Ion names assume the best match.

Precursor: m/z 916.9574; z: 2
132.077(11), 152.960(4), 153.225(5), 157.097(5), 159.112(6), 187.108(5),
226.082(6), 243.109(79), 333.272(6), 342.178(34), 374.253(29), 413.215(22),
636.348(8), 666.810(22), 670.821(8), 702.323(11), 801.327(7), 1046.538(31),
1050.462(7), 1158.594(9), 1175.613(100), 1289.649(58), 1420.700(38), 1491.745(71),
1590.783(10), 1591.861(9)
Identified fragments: y3 +AKR at 374.253, y5 +FD at 636.348, y10 at 1175.613, y11 +N at 1289.649, y12 +M at 1420.700, y13 +A at 1491.745, b2 +NQ at 243.109, b3 +V at 342.178, b4 +A at 413.215, y10-NH3 at 1158.594, b2-NH3 at 226.082
Sequences that fit:
* NQVAMNPNNTIFDAKR | 0.90
Calculated monoisotopic mass: 1831.8999 Da | Mass error: +0.2 ppm | Backbone bonds with an ion: 7 of 15 | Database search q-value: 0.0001 | Precursor neutral mass: 1831.900 Da | Order taken from the database: N1-Q2, P7-I11, F12-D13, A14-R16

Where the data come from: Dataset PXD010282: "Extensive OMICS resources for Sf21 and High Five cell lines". The study's record names Spodoptera frugiperda and Trichoplusia ni. Experimental condition: strain: High Five; material: cells; extract: tryptic peptides, high pH reversed-phase prefractionated; method: MaxQuant Andromeda peak list, HCD FTMS. Enzyme used for proteolysis: trypsin. These are deconvoluted peaks, so an ion of higher charge, the precursor included, can appear at its 1+ m/z.